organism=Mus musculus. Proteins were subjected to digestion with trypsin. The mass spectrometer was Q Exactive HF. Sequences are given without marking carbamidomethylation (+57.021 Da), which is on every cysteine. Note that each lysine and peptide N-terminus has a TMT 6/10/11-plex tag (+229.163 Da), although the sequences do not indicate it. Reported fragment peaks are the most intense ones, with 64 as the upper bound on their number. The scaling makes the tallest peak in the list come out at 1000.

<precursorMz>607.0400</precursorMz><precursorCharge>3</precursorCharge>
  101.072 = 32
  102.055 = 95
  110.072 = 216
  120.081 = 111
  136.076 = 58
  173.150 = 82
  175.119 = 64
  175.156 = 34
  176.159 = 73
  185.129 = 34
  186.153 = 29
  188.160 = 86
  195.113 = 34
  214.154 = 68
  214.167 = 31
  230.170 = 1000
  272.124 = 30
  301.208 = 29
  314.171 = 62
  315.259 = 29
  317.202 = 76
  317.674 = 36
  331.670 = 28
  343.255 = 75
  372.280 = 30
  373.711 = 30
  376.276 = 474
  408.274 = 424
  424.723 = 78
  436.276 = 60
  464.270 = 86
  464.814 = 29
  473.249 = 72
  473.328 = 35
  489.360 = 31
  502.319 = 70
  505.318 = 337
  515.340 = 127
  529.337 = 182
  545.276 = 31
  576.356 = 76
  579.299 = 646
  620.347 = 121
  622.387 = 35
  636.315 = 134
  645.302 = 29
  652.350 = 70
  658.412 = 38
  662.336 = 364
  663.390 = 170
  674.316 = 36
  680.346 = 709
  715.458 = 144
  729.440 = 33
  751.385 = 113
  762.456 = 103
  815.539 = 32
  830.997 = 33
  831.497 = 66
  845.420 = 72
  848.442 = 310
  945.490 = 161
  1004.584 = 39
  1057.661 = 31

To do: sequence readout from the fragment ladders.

Precursor m/z 607.0400, charge 3+, neutral mass 1818.098 Da.

y ladder as read from the C-terminus, with water plus a proton (19.018) as the base:
y1 376.276: +357.258 = K(+229.16)
y2 505.318: +129.042 = E
y3 576.356: +71.038 = A
y4 663.390: +87.034 = S
y5 762.456: +99.066 = V
y7 1004.584: +242.128 = possibly E + L/I (order not shown)
From the last y ion up to MH+: 814.52 = a gap that this step does not resolve

b ions read from the N-terminal end; the starting point is a proton (1.007):
b1 343.255: +342.248 = L/I with the terminal +229.16
b3 815.539: +472.284 = possibly D + K(+229.16) (order not shown)
b5 1057.661: +242.122 = possibly E + L/I (order not shown)

So far the sequence reads L{472.284}{242.122}VSAEK, with masses in place of the unread parts. L is written for L/I.

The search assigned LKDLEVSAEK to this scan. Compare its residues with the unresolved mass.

- K(+229.16)D: calculated 472.285, observed 472.284
- LE: calculated 242.127, observed 242.122
Whole peptide: calculated 1818.107 Da, measured 1818.098.

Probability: 90%
Marked peaks:
* 376.28 = y1 +K
* 505.32 = y2 +E
* 576.36 = y3 +A
* 663.39 = y4 +S
* 762.46 = y5 +V
* 1004.58 = y7 +LE
* 343.26 = b1 +L
* 815.54 = b3 +KD
* 408.27 = b3 2+
* 464.81 = b4 2+ +L
* 1057.66 = b5 +E
* 529.34 = b5 2+
* 622.39 = b7 2+ +VS
* 315.26 = a1
* 102.06 = E immonium
* 230.17 = tag ion
Apparently also in the isolation window: SFDTPPPPMDEK (3+, m/z 606.98): b2 464.27, b3 579.30, y3 620.35, b4 680.35, y4 751.39, y5 848.44, y6 945.49